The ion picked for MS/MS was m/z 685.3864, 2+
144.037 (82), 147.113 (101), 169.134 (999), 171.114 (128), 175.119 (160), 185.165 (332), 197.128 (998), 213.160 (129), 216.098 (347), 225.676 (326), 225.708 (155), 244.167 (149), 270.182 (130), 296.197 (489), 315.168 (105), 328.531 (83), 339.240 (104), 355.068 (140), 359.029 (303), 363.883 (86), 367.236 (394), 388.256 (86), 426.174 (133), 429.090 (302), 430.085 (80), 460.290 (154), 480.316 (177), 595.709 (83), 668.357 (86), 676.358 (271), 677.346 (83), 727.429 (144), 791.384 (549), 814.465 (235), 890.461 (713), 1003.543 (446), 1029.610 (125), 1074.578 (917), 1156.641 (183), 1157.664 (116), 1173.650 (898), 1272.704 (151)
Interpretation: PVVALVDTDATLR, probability 99%
Modifications: none
Monoisotopic mass: 1368.7613 Da
Protein match: CD276 antigen (Cd276, Q8VE98)
Location: 37-49
Species: Mus musculus
Neutral mass: 1368.758 Da
Order not shown by the fragments: T8-D9, A10-L12
Annotated peaks: a_2 at 169.134 | b_2 at 197.128 | y_10 at 1074.578 | y_11 at 1173.650 | y_8 at 890.461 | y_7 at 791.384 | b_3 at 296.197 | y_9 at 1003.543 | b_4 at 367.236 | int(LV-CO) at 185.165 | y_6 at 676.358 | y_11-NH3 at 1156.641 | b_5 at 480.316 | y_1 at 175.119 | y_4 at 460.290 | y_12 at 1272.704 | int(VVA) at 270.182 | int(LV) at 213.160 | int(VA) at 171.114 | a_4 at 339.240

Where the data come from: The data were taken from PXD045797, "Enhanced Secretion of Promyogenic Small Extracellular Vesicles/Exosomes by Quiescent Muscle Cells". The sample was sourced from Mus musculus. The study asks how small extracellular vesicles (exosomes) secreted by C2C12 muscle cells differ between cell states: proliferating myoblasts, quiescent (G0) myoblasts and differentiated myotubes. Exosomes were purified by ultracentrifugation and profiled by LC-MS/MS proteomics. The sample: strain: C2C12A2 myoblast subclone; material: small extracellular vesicles (exosomes) from culture supernatant; extract: ultracentrifugation exosome pellet, SDS-PAGE in-gel trypsin digest. Digestion of the proteins employed trypsin. Instrument: Orbitrap Exploris 240, HCD.